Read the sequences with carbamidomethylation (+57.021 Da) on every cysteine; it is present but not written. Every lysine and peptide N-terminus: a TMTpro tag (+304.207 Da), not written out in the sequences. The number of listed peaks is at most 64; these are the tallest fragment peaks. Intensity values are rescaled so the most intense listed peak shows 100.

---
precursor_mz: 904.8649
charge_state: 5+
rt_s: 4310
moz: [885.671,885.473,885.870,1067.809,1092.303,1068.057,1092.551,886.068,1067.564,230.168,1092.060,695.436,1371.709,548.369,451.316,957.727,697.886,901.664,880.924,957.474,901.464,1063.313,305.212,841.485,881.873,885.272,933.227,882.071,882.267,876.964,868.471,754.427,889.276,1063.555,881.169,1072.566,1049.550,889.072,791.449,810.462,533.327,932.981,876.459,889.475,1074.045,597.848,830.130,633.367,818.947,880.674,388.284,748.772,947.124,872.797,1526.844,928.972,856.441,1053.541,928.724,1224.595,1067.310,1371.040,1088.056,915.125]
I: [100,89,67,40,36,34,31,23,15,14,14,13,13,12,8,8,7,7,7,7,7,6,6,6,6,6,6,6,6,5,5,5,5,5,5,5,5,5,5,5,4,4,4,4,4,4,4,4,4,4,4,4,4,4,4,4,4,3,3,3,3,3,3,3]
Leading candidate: KGAAEEAELEDS[Phospho]DDEEKPVKQDDFPK, 90%
Elemental formula: C163[13C]35H317N36[15N]10O69P
Monoisotopic mass: 4519.3326 Da
Precursor error: -9.8 ppm
Backbone bonds with an ion: 14 of 25
Protein: Tuftelin-interacting protein 11 (TFIP11, Q9UBB9)
Assignments: y1 451.316, y2 548.369, y3 695.436, y4 810.462, y6 1053.541, y9²⁺ 841.485, y12³⁺ 791.449, b5²⁺ 533.327, b6²⁺ 597.848, b7²⁺ 633.367, b8²⁺ 697.886, b9²⁺ 754.427, b10²⁺ 818.947, b11²⁺ 876.459, b17³⁺ 947.124, p-H3PO4⁵⁺ 885.272, p-NH3⁵⁺ 901.464, tag ion 305.212, b11²⁺ iso1 876.964, p-NH3⁵⁺ iso1 901.664

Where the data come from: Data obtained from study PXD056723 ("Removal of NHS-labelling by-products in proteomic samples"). Species in the dataset: Homo sapiens and Bos taurus. Recorded for this sample: strain: Expi293; material: cell line tryptic peptides; treatment: pooled quench conditions; extract: phosphopeptide enriched (Zr IMAC); pooled channels: Tris, hydroxylamine, methylamine quench. enzyme=trypsin. MS/MS on Orbitrap Ascend, fragmentation by HCD.